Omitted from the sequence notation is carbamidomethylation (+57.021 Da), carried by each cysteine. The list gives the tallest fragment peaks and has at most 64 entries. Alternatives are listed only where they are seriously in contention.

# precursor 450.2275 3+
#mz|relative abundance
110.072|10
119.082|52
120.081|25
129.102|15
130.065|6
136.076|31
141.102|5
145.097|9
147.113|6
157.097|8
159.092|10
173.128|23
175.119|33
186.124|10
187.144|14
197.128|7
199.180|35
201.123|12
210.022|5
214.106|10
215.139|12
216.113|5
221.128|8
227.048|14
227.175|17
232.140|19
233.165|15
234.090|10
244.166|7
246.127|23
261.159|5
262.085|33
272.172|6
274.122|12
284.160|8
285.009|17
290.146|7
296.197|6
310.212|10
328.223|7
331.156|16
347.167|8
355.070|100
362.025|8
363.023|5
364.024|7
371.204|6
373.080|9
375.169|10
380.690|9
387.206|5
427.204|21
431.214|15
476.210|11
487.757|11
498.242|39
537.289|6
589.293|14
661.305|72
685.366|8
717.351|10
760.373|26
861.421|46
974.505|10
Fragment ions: 110.07 is Imm-H, 136.08 is Imm-Y, 173.13 is int. TV-CO, 175.12 is y1, 187.14 is int. LT-CO, 197.13 is int. LT-H2O, 201.12 is int. TV, 214.11 is y3 2+, 215.14 is int. LT, 234.09 is a2, 246.13 is int. CL-CO, 262.09 is b2, 274.12 is int. CL, 290.15 is y2, 310.21 is int. LLT-H2O, 328.22 is int. LLT, 331.16 is y5 2+, 375.17 is b3, 380.69 is y6 2+, 387.21 is int. CLL, 427.20 is y3, 431.21 is y7 2+, 487.76 is y8 2+, 498.24 is y4, 661.31 is y5, 760.37 is y6, 861.42 is y7, 974.51 is y8
Likeliest peptide: TCLLTVYAHDR [confident]
Precursor error: +0.1 ppm | Explained intensity: 51% | Backbone bonds with an ion: 9 of 10 | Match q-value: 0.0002 | Taxon: Phaffia rhodozyma | Neutral mass: 1347.661 Da
Further peaks fit a co-eluting peptide: LIFAGKQLEDGR (3+), giving 227.18 is b2, 232.14 is y2, 347.17 is y3, 476.21 is y4, 589.29 is y5, 717.35 is y6

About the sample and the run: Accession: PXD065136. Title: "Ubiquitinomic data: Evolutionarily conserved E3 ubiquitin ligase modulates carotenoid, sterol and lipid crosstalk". organism=Phaffia rhodozyma. Recorded for this sample: strain: CBS 6938; genotype: wild type; material: cells; time: 12 h culture; extract: K-ε-GG ubiquitin remnant peptide enrichment. Digest: trypsin. Instrument: Q Exactive HF-X, HCD.